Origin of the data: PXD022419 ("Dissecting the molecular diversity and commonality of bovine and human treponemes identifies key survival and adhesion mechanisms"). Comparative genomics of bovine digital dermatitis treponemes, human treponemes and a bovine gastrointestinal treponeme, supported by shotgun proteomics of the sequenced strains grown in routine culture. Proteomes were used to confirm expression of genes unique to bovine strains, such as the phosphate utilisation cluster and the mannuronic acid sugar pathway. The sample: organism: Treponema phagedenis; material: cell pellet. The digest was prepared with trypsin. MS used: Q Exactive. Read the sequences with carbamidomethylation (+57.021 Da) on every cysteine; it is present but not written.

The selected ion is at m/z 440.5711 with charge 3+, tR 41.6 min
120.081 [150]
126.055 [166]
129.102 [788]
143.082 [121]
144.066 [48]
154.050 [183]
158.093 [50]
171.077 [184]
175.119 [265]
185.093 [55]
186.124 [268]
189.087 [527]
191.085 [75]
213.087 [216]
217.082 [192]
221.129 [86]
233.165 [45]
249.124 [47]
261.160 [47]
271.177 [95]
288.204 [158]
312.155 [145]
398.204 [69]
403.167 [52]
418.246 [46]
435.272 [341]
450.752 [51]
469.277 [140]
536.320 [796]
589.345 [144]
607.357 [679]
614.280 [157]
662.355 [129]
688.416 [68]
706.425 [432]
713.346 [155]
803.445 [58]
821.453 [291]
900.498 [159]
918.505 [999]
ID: SEGKPDVATFLR
Confidence: almost certain
Close rivals: none found
PTMs: none | Calculated mass: 1318.6881 Da | Mass error: +2.5 ppm | Backbone bonds with an ion: 9 of 11 | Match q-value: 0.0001 | From protein: LysM domain protein (FUT82_15720, A0A0B7H2T3) | Location: 150-161 | Order not shown by the fragments: S1-E2, G3-K4
Peak assignments: 120.081 is imm. F, 158.093 is y1-NH3, 175.119 is y1, 185.093 is internal PD-CO, 186.124 is internal GK, 189.087 is a2, 213.087 is internal PD, 217.082 is b2, 221.129 is internal TF-CO, 233.165 is internal FL-CO, 249.124 is internal TF, 261.160 is internal FL, 271.177 is y2-NH3, 288.204 is y2, 312.155 is internal PDV, 398.204 is internal GKPD, 418.246 is y3-NH3, 435.272 is y3, 450.752 is y8-H2O++, 536.320 is y4, 589.345 is y5-H2O, 607.357 is y5, 614.280 is b6, 688.416 is y6-H2O, 706.425 is y6, 713.346 is b7, 803.445 is y7-H2O, 821.453 is y7, 900.498 is y8-H2O, 918.505 is y8